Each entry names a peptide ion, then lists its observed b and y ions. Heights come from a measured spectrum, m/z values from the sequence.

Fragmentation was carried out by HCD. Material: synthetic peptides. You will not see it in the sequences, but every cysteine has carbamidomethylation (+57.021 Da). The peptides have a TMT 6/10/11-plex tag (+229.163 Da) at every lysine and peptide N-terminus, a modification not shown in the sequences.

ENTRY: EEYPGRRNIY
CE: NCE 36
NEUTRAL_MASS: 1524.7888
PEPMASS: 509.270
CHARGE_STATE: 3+
# mass	Int.	Annotation
182.081	140	y1
295.165	20	y2
359.213	220	b1
438.246	170	y7^2+
481.251	40	b6^2+
488.255	1000	b2
519.778	360	y8^2+
559.301	40	b7^2+
565.309	80	y4
584.299	110	y9^2+
651.319	420	b3
875.485	40	y7

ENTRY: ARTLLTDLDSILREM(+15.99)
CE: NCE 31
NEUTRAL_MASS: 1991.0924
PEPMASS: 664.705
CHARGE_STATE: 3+
# mass	Int.	Annotation
166.053	80	y1
279.682	30	b3^2+
295.096	40	y2
392.766	50	b5^2+
443.290	40	b6^2+
451.197	70	y3
500.803	1000	b7^2+
557.345	190	b8^2+
564.281	140	y4
614.859	730	b9^2+
658.375	220	b10^2+
677.365	50	y5
714.917	130	b11^2+
764.397	270	y6
771.459	110	b12^2+
879.424	110	y7
992.508	160	y8
1107.535	40	y9

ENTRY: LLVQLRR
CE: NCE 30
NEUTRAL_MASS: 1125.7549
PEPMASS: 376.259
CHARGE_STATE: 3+
# mass	Int.	Annotation
175.119	480	y1
222.656	40	y3^2+
286.685	40	y4^2+
331.220	30	y2
336.219	40	y5^2+
343.254	510	b1
392.761	190	y6^2+
444.304	70	y3
456.338	1000	b2
476.829	170	b6^2+
555.407	260	b3
671.431	40	y5
683.465	120	b4
784.515	40	y6
796.549	50	b5

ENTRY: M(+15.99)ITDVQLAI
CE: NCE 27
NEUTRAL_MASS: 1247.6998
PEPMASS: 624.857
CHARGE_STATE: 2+
# mass	Int.	Annotation
132.102	90	y1
203.139	240	y2
316.223	90	y3
490.290	70	b2
591.337	90	b3
706.364	520	b4
805.433	320	b5
933.491	1000	b6
1046.575	130	b7
1117.612	20	b8

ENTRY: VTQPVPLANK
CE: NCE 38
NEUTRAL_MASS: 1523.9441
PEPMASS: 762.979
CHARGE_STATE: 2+
# mass	Int.	Annotation
329.239	480	b1
376.276	220	y1
386.250	110	y5^2+
430.286	380	b2
490.319	230	y2
558.345	660	b3
561.356	270	y3
655.398	120	b4
674.440	50	y4
771.493	1000	y5
870.561	50	y6
964.603	40	b7
967.614	330	y7
1035.640	30	b8
1095.672	20	y8
1149.683	20	b9
1196.720	70	y9

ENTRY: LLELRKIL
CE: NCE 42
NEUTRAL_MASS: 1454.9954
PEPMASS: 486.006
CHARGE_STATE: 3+
# mass	Int.	Annotation
132.102	111	y1
245.186	69	y2
343.254	694	b1
379.776	528	y4^2+
427.787	125	b5^2+
436.318	1000	y5^2+
456.338	681	b2
500.839	125	y6^2+
557.381	389	y7^2+
585.381	972	b3
602.444	250	y3
698.465	69	b4
854.566	153	b5

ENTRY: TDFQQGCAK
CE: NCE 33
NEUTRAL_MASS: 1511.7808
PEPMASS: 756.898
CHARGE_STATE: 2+
# mass	Int.	Annotation
331.218	300	b1
376.276	510	y1
446.245	1000	b2
447.313	250	y2
593.313	210	b3
607.344	100	y3
664.365	560	y4
721.372	310	b4
792.424	270	y5
849.430	340	b5
906.452	80	b6
920.482	100	y6
1066.483	110	b7
1067.551	480	y7
1137.520	80	b8
1182.578	70	y8

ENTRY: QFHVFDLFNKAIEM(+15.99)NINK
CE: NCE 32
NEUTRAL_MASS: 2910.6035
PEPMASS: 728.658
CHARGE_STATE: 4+
# mass	Int.	Annotation
120.081	110	imm(F)
321.682	570	b3^2+
358.229	40	b1
371.216	360	b4^2+
376.276	260	y1
432.744	30	y5^2+
444.750	130	b5^2+
490.319	1000	y2
502.264	960	b6^2+
505.297	150	b2
558.806	380	b7^2+
578.996	440	b10^3+
602.675	480	b11^3+
603.403	140	y3
632.340	140	b8^2+
640.370	130	b12^3+
642.356	340	b3
675.380	40	y13^3+
689.361	100	b9^2+
717.446	180	y4
732.396	70	b14^3+
741.424	130	b4
767.955	50	y9^2+
770.410	130	b15^3+
824.976	210	y10^2+
864.481	60	y5
867.990	180	b10^2+
888.493	40	b5
898.511	180	y11^2+
903.509	240	b11^2+
955.053	100	y12^2+
960.051	190	b12^2+
993.524	140	y6
1003.520	90	b6
1012.566	160	y13^2+
1024.572	170	b13^2+
1086.100	220	y14^2+
1098.090	50	b14^2+
1177.645	50	y8
1263.672	40	b8

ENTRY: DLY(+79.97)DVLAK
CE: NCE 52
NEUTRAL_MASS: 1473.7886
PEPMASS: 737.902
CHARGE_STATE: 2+
# mass	Int.	Annotation
345.197	1000	b1
376.276	280	y1
447.313	140	y2
458.281	200	b2
560.397	60	y3
659.465	30	y4
701.311	80	b3
816.338	360	b4
915.406	20	b5

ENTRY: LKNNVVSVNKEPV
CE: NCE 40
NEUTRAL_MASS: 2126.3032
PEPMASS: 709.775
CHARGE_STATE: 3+
# mass	Int.	Annotation
118.086	10	y1
215.139	200	y2
343.254	140	b1
350.760	50	b2^2+
407.781	120	b3^2+
464.803	1000	b4^2+
514.337	580	b5^2+
563.871	290	b6^2+
607.387	250	b7^2+
656.921	40	b8^2+
700.512	20	b2
701.440	70	y4
713.943	60	b9^2+
815.482	140	y5
893.035	10	y12^2+
914.551	40	y6
928.598	70	b4
1001.583	140	y7
1027.666	50	b5
1100.651	60	y8
1126.735	40	b6
1213.767	20	b7
1312.835	10	b8
1426.878	10	b9